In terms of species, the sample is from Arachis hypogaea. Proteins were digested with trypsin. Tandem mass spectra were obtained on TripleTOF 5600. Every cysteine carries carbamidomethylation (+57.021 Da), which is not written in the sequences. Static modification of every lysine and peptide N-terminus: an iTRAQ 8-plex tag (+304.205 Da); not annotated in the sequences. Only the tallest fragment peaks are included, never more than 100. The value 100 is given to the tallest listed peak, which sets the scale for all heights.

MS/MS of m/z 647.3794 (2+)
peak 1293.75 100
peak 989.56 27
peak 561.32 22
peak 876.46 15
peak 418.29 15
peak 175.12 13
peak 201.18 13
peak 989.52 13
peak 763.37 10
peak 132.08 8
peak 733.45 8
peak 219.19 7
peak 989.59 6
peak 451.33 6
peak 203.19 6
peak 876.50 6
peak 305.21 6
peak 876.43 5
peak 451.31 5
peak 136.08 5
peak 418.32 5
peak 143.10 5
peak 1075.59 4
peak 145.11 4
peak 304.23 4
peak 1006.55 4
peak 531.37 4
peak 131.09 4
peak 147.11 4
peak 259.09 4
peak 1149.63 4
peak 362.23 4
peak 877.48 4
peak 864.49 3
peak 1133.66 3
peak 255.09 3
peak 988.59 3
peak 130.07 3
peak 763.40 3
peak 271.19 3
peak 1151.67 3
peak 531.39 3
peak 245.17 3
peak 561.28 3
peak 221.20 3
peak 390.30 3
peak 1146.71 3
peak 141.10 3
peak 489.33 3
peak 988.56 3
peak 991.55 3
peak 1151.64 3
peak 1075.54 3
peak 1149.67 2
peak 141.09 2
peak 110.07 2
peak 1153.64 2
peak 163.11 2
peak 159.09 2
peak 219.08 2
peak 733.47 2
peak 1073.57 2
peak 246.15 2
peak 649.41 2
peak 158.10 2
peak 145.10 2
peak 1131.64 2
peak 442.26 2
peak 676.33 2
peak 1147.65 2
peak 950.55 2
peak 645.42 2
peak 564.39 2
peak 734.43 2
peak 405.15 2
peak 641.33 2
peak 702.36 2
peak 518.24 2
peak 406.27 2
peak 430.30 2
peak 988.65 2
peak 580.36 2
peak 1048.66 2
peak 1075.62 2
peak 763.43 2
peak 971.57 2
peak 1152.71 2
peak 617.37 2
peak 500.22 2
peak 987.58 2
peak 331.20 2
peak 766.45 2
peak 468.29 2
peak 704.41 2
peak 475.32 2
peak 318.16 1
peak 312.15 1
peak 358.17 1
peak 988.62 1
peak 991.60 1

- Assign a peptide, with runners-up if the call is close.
  LLSDMAAIR
Conf.: strong
Close rivals: ILSDICLR [very weak]
The evidence is split between these peptides.

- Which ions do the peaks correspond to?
  175.12 y(1)
305.21 cleaved tag
390.30 a(1)
418.29 b(1)
531.37 b(2)
561.32 y(5)
676.33 y(6)
733.45 b(4)
763.37 y(7)
864.49 b(5)
876.46 y(8)
1006.55 b(7)
1293.75 precursor

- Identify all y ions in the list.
  y1, y5, y6, y7 and y8.

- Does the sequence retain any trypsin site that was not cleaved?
  Zero.

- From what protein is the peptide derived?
  Protein ROOT HAIR DEFECTIVE 3 homolog (Ahy_B04g069788, A0A444ZDK8), residues 647 to 655 (other genes whose proteins hold it: 3).